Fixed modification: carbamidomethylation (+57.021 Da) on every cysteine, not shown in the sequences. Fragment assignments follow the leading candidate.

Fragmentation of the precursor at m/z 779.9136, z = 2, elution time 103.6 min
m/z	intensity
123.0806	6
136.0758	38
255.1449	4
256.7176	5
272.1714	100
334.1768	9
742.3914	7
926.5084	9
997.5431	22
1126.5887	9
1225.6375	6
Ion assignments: 272.1714 is y2 +PR, 742.3914 is y6, 926.5084 is y8 +AL, 997.5431 is y9 +A, 1126.5887 is y10 +E, 334.1768 is b3 +GLY, 255.1449 is y2-NH3, 136.0758 is Y immonium
Match: GLYVEAALQQVDPR
Reliability: highly likely, 90%
Monoisotopic mass: 1557.8151 Da; Error: -1.6 ppm; Matched intensity: 92%; Bond coverage: 6 of 13; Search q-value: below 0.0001; Order not shown by the fragments: G1-Y3, A7-L8, Q9-D12, P13-R14

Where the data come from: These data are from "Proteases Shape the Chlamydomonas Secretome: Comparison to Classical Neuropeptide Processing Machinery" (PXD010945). Sample species: Chlamydomonas reinhardtii. Sample conditions: material: soluble secretome of mating gametes; extract: SDS-PAGE gel slice, tryptic digest. The protein sample was treated with trypsin for digestion. The spectra were recorded on Orbitrap Fusion.